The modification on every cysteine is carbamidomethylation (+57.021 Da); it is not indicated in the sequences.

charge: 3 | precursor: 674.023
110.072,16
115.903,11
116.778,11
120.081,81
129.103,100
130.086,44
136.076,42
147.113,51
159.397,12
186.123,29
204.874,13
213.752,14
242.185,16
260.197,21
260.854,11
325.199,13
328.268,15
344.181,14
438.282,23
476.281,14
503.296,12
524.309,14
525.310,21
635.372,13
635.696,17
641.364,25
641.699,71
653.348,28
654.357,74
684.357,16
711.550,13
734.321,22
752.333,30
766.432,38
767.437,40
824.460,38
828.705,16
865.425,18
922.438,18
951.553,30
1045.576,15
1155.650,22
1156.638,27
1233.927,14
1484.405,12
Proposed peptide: RVS[+79.9663]LSEIGFGKLETYIK - 95%
Mods: phosphorylation on S3
Matched intensity: 77%
Source protein: Cyclin-dependent kinase 16 (CDK16, Q00536)
Residues: 151-167
Residues the ladder does not order: R1-E6, G10-K11, T14-Y15
Identified fragments:
110.072,16 "unknown"
115.903,11 "unknown"
116.778,11 "unknown"
120.081,81 "b2-NH3++"
129.103,100 "y1-H2O+"
130.086,44 "y1-NH3+"
136.076,42 "imm(Y)"
147.113,51 "y1+"
159.397,12 "unknown"
186.123,29 "int(GK)"
204.874,13 "unknown"
213.752,14 "unknown"
242.185,16 "y2-H2O+"
260.197,21 "y2+"
260.854,11 "unknown"
325.199,13 "b3-H3PO4+"
328.268,15 "unknown"
344.181,14 "int(LET)"
438.282,23 "b4-H3PO4+"
476.281,14 "y8++"
503.296,12 "unknown"
524.309,14 "y4+"
525.310,21 "b5-H3PO4+"
635.372,13 "b12-H3PO4++"
635.696,17 "unknown"
641.364,25 "p-H3PO4+++"
641.699,71 "unknown"
653.348,28 "y5+"
654.357,74 "b6-H3PO4+"
684.357,16 "b12++"
711.550,13 "unknown"
734.321,22 "b6-H2O+"
752.333,30 "b6+"
766.432,38 "y6+"
767.437,40 "b7-H3PO4+"
824.460,38 "b8-H3PO4+"
828.705,16 "unknown"
865.425,18 "b7+"
922.438,18 "b8+"
951.553,30 "y8+"
1045.576,15 "unknown"
1155.650,22 "y10+"
1156.638,27 "b11-H3PO4+"
1233.927,14 "unknown"
1484.405,12 "unknown"

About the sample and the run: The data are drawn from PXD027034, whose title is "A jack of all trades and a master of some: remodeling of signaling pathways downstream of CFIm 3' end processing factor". Sample origin: Homo sapiens. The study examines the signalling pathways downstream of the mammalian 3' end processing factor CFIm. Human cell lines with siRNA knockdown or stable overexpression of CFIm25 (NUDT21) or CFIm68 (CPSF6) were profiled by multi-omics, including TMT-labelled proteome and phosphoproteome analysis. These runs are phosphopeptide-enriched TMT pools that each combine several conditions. Conditions of this sample: material: cultured cells (cell line). The peptides were measured on Q Exactive HF.